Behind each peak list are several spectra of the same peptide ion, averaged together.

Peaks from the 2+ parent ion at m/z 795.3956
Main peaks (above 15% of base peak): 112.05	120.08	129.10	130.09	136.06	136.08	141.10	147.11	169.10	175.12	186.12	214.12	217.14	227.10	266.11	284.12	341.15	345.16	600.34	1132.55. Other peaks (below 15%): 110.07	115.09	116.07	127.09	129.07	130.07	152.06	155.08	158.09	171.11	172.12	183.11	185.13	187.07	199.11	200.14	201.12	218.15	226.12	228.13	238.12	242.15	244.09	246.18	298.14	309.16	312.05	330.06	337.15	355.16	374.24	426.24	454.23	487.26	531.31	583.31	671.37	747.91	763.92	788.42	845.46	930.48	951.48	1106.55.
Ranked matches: {"NVMISN[Deamidated]TGTAPENIK": "very high, 99%"}
Formula: C66H112N18O25S | Calculated mass: 1588.7767 Da | Cleavages seen: 8 of 14 | Residues whose order the peaks leave open: N1-V2, S5-N6, T7-T9, P11-E12, N13-I14
Identified fragments:
147.11 y1
374.24 y3
600.34 y5
671.37 y6
930.48 y9
1132.55 y11
214.12 b2
345.16 b3
129.10 y1-H2O
130.09 y1-NH3
583.31 y5-NH3
186.12 a2
298.14 internal APE
341.15 internal PEN
454.23 internal PENI

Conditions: Sample: Escherichia coli. Spectra were acquired by HCD fragmentation.